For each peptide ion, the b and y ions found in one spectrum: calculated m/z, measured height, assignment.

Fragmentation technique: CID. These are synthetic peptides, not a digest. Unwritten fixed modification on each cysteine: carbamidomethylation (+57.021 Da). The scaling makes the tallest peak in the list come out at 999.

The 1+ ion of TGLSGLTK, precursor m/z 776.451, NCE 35
248.1605 147 y(2)
272.1605 88 b(3)
359.1925 220 b(4)
361.2445 206 y(3)
416.2140 353 b(5)
418.2660 573 y(4)
505.2980 999 y(5)
529.2980 779 b(6)
618.3821 441 y(6)
630.3457 632 b(7)
675.4036 147 y(7)

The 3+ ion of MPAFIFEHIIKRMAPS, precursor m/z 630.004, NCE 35
203.1026 20 y(2)
229.1005 10 b(2)
300.1376 40 b(3)
401.7338 10 y(7)(2+)
447.2061 20 b(4)
458.2758 20 y(8)(2+)
487.2336 30 b(8)(2+)
526.8053 100 y(9)(2+)
543.7757 20 b(9)(2+)
560.2901 20 b(5)
561.2814 20 y(5)
591.3266 30 y(10)(2+)
600.3177 20 b(10)(2+)
664.8608 190 y(11)(2+)
689.3763 30 y(6)
707.3585 30 b(6)
721.4028 280 y(12)(2+)
742.4158 20 b(12)(2+)
794.9371 360 y(13)(2+)
802.4604 50 y(7)
830.4556 559 y(14)(2+)
836.4011 20 b(7)
843.4545 100 b(14)(2+)
878.9820 999 y(15)(2+)
915.5444 10 y(8)
973.4600 10 b(8)

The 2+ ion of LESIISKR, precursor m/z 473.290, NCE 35
175.1190 229 y(1)
243.1339 385 b(2)
252.1686 36 y(4)(2+)
303.2139 120 y(2)
308.7107 12 y(5)(2+)
330.1660 144 b(3)
352.2267 710 y(6)(2+)
386.2342 36 b(7)(2+)
390.2459 313 y(3)
416.7480 337 y(7)(2+)
443.2500 108 b(4)
503.3300 590 y(4)
556.3341 36 b(5)
616.4141 217 y(5)
643.3661 229 b(6)
703.4461 999 y(6)
771.4611 36 b(7)
832.4887 60 y(7)

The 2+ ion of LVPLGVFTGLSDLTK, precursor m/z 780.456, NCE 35
476.2715 50 y(4)
563.3035 20 y(5)
579.3865 30 b(6)
674.3796 999 y(13)(2+)
676.3876 20 y(6)
726.4549 20 b(7)
733.4091 40 y(7)
827.5026 40 b(8)
834.4567 20 y(8)
981.5251 50 y(9)
997.6081 10 b(10)
1080.5935 10 y(10)
1084.6401 50 b(11)
1137.6150 40 y(11)
1347.7518 50 y(13)